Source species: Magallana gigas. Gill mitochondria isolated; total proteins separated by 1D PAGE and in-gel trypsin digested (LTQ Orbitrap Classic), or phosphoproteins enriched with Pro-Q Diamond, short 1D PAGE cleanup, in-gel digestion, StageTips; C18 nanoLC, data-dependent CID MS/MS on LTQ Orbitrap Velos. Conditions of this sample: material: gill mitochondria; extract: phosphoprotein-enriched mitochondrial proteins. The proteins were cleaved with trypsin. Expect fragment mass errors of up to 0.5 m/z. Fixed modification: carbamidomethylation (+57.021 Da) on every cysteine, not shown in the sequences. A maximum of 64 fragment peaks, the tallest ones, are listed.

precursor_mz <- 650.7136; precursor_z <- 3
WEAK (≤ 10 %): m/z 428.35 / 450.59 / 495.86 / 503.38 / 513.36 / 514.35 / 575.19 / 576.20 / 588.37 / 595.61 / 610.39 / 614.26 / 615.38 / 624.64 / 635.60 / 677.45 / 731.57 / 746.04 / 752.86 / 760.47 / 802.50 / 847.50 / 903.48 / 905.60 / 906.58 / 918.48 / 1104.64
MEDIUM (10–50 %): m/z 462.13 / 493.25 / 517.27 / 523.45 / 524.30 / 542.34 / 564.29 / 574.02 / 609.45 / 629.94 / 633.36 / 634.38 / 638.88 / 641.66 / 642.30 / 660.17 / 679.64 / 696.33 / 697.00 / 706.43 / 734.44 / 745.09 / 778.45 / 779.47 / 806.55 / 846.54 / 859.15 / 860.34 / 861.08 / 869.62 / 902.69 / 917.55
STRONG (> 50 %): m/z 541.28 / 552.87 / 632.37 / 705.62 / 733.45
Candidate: LVSQLPPAVQALTGIDLSK
How sure: 0.99
Alternative assignments: none
Modified residues: none | Formula: C88H152N22O27 | Mass error: -0.4 ppm | Observed mass: 1949.119 Da | Residues the ladder does not order: L1-V2, S3-Q4, P6-A8, G14-I15
Fragment assignments:
428.35: b4
462.13: y4
513.36: a5
514.35: y10-H2O^2
517.27: b10^2
523.45: y10^2
541.28: b5
542.34: b5 13C
552.87: b11^2
609.45: b12^2
615.38: y6-NH3
632.37: y6
633.36: y6 13C
660.17: b13^2
679.64: b14-H2O^2
705.62: y14^2
733.45: y7
734.44: y7 13C
745.09: b15^2
802.50: b16^2
806.55: b8
846.54: y8
847.50: y8 13C
859.15: b17^2
869.62: y17^2
902.69: b18^2
905.60: b9
917.55: y9
918.48: y9 13C
1104.64: b11